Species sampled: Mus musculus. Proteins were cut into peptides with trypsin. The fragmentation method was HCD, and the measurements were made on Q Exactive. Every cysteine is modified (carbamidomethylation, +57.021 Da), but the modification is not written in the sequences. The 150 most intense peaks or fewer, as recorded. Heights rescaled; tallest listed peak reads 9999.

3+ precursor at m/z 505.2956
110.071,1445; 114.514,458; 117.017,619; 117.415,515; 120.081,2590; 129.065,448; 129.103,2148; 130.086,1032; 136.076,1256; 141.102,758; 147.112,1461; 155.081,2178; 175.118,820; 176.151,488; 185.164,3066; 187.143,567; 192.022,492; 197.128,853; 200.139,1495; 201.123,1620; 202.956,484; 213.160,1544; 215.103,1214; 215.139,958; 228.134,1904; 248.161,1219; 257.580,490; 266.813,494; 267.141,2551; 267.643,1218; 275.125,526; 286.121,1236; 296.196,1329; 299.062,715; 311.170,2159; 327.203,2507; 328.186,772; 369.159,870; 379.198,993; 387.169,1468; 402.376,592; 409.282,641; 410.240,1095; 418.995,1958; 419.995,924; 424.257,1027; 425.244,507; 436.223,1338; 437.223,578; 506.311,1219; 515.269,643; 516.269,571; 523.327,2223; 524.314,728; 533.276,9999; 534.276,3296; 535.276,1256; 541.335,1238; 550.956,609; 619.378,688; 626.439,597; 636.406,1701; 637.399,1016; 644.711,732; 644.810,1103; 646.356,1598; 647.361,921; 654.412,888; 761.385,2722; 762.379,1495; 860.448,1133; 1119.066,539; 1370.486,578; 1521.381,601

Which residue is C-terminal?
That is lysine (K).

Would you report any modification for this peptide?
No, none to report.

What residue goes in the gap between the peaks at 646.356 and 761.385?
A residue mass of 115.027, that of aspartate (D), matches the observed gap of 115.029.

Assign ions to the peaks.
129.103 (y1-H2O), 130.086 (y1-NH3), 147.112 (y1), 155.081 (PG internal), 185.164 (a2), 187.143 (LT-CO internal), 197.128 (LT-H2O internal), 200.139 (LN-CO internal), 213.160 (b2), 215.103 (VD internal), 215.139 (LT internal), 228.134 (LN internal), 248.161 (y2), 267.141 (y5 2+), 267.643 (y5 2+ M+1), 286.121 (PGM internal), 327.203 (b3), 328.186 (LVD internal), 379.198 (y3), 387.169 (PGMT internal), 436.223 (y4), 437.223 (y4 M+1), 515.269 (y5-H2O), 523.327 (b5-H2O), 524.314 (b5-NH3), 533.276 (y5), 534.276 (y5 M+1), 535.276 (y5 M+2), 541.335 (b5), 636.406 (b6-H2O), 637.399 (b6-NH3), 646.356 (y6), 647.361 (y6 M+1), 654.412 (b6), 761.385 (y7), 860.448 (y8)

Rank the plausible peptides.
VLNLTLVDLPGMTK
Confidence: 99%
Next best: none in contention

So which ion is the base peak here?
Ion y5 is the peak at m/z 533.276: the last 5 residues (PGMTK), charge 1+.

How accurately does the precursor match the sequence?
The mass error is +4.2 ppm, as the calculated m/z is 505.2935.

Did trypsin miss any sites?
No site was missed.